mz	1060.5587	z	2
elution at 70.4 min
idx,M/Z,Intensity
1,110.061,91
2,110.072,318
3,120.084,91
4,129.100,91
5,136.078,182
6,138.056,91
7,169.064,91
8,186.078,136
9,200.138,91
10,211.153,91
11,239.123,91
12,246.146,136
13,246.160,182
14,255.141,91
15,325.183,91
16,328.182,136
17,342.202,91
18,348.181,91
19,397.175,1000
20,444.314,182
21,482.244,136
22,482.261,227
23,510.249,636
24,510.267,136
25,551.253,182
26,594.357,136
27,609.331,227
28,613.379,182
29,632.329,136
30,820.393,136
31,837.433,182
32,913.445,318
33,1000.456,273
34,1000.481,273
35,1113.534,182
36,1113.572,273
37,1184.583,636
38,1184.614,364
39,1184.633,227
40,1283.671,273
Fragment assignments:
y2 +AR: 246.160
y6: 632.329
y9 +GSH: 913.445
y10 +S: 1000.481
y11 +L: 1113.572
y12 +A: 1184.614
y13 +V: 1283.671
b2 +[-17.0265]-QG: 169.064
b4 +LD: 397.175
b5 +L: 510.249
b6 +V: 609.331
b8 +DL: 837.433
b8-NH3: 820.393
a5: 482.261
internal-LDL: 342.202
immonium H: 110.072
Match: [-17.0265]-QGLDLVDLVALSGSHTIGDAR
Confidence: 0.99
Molecular formula: C91H150N26O32
Calculated monoisotopic mass: 2119.0909 Da
Precursor error: +5.6 ppm
Matched intensity: 56%
Bond coverage: 11 of 20
Measured neutral mass: 2119.103 Da
Residues the ladder does not order: Q1-G2, L3-D4, D7-L8, G13-H15, T16-D19, A20-R21

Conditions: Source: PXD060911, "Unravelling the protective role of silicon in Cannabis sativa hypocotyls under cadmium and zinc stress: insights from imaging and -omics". The material is from Cannabis sativa. Sample details: material: hypocotyl; treatment: control. Digestion enzyme: trypsin. Instrument = TripleTOF 6600; fragmentation = CID.